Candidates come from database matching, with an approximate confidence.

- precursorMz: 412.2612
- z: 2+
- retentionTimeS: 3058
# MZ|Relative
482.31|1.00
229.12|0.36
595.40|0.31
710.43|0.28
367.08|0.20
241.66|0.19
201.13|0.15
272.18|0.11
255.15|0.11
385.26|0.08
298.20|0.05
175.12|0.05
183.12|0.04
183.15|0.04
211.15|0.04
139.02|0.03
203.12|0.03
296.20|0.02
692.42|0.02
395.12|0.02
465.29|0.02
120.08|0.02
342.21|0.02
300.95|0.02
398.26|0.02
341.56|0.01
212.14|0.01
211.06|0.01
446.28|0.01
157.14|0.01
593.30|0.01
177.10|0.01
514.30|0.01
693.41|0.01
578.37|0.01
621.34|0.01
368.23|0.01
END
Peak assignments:
y1: 175.12
internal LP-CO: 183.15
a2: 201.13
internal LP: 211.15
b2: 229.12
y4++: 241.66
y2-NH3: 255.15
y2: 272.18
y5++: 298.20
b3: 342.21
y3-NH3: 368.23
y3: 385.26
y4-NH3: 465.29
y4: 482.31
y5-NH3: 578.37
y5: 595.40
y6-H2O: 692.42
y6: 710.43
Ranking:
1. IDLPLPR	99%
Matched intensity: 84%; Bond coverage: 6 of 6; Protein: Aspartate--tRNA(Asp/Asn) ligase (aspS, A0AAW9K0X2); Location: 269-275; Protein's organism: Carnobacterium maltaromaticum; Measured neutral mass: 822.508 Da; Stretches of unproven order: none

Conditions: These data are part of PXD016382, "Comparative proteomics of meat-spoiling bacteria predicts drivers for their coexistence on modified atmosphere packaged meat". Experimental condition: material: bacterial cells; medium: meat simulation medium; time: exponential growth phase. Proteins were subjected to digestion with trypsin. Spectra were acquired by HCD fragmentation; the instrument was Q Exactive HF-X.